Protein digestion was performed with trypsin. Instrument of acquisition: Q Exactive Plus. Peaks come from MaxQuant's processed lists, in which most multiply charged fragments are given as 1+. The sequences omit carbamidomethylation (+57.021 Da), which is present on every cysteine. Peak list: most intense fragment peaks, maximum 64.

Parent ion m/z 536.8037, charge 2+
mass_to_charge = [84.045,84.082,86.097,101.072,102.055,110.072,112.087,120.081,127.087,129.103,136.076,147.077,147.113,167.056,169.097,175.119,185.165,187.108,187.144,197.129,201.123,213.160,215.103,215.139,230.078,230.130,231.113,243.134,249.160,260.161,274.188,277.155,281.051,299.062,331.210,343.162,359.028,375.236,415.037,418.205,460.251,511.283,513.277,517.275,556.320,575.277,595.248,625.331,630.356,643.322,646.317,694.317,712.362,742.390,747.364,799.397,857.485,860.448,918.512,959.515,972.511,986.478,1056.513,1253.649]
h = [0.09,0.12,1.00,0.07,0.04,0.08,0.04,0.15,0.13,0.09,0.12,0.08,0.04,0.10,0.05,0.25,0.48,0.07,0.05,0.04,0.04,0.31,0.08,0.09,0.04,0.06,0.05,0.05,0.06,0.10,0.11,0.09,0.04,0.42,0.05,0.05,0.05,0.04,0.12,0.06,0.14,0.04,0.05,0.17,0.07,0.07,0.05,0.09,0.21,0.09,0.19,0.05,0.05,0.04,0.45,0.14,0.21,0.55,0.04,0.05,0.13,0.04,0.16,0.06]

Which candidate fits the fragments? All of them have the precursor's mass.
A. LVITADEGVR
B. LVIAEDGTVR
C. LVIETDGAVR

A

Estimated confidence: confident
Fragment ions: 84.045 -> imm(E-18), 86.097 -> imm(L/I), 102.055 -> imm(E), 112.087 -> imm(R-17), 175.119 -> y1, 185.165 -> a2, 187.144 -> int. IT-28, 197.129 -> int. IT-18, 213.160 -> b2, 215.139 -> int. IT, 274.188 -> y2, 331.210 -> y3, 460.251 -> y4, 575.277 -> y5, 646.317 -> y6, 747.364 -> y7, 860.448 -> y8, 959.515 -> y9